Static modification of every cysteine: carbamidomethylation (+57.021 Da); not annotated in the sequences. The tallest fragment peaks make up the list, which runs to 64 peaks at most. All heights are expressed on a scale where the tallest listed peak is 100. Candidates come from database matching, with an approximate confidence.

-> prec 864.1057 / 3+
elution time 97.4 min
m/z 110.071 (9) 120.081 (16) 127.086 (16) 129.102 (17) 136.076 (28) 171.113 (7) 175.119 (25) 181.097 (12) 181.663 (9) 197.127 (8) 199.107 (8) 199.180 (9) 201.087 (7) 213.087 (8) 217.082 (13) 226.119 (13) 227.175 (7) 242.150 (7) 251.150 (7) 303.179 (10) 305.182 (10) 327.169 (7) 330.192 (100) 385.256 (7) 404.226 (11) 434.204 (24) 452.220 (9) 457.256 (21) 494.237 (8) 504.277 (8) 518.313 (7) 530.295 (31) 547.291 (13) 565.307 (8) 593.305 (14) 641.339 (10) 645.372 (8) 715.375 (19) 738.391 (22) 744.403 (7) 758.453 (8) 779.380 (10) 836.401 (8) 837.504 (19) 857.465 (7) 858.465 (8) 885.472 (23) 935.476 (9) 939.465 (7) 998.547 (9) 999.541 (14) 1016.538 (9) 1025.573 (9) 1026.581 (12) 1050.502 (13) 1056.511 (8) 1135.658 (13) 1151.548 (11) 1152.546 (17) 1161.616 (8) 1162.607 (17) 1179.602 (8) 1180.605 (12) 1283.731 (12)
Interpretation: HLQDVWGVDVSGAGGNIGIGGAPQTGK (strong, 90%)
Modifications: none
Elemental formula: C112H176N34O37
Calculated mass: 2589.2936 Da
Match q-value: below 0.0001
Precursor neutral mass: 2589.295 Da
Stretches of unproven order: H1-L2, Q3-D4, V10-I17, G18-I19, G20-A22, P23-Q24, T25-K27
Fragment assignments:
y5 530.295
y10 885.472
y8 715.375
y1-H2O 129.102
b5 593.305
GAP internal 226.119
b9 1050.502
y3 305.182
b6 779.380
Imm-H 110.071
b8 935.476
b4 494.237
a5 565.307
b7 836.401
PQT internal 327.169
b2 251.150

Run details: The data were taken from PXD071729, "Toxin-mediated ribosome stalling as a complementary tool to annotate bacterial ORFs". Derived from Mycobacterium tuberculosis H37Rv. Protein digestion was performed with trypsin. Recorded on Orbitrap Eclipse.